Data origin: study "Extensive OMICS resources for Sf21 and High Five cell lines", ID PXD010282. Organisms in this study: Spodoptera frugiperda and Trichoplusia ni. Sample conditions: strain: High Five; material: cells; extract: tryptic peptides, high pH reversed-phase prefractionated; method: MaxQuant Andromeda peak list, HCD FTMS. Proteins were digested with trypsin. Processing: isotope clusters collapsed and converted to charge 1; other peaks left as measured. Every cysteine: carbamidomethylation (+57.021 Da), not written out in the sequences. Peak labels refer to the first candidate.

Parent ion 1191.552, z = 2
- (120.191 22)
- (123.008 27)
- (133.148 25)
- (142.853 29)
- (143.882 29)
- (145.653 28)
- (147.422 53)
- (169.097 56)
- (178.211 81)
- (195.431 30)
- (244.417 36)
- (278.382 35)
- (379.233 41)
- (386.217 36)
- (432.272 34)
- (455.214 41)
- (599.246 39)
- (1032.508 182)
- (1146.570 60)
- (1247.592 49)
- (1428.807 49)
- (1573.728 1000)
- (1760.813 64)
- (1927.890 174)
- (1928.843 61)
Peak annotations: y4 = 386.217; y10 = 1032.508; y11 +N = 1146.570; y12 +T = 1247.592; y15 +PND = 1573.728; y18 +PAW = 1927.890; b4 = 455.214; int. PA = 169.097; int. PLPA = 379.233
Leading candidate: EDPLPAWPNDTNPYTGEVGGPR [0.90]
Molecular formula: C105H152N28O36 | Theoretical neutral mass: 2381.0924 Da | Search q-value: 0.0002 | Protein match: Succinate dehydrogenase assembly factor 4, mitochondrial (LOC113493475, A0A7E5VGA6) | Position in protein: 76-97 | Neutral mass: 2381.089 Da | Residues the ladder does not order: E1-L4, P5-W7, P8-D10, P13-V18, G19-R22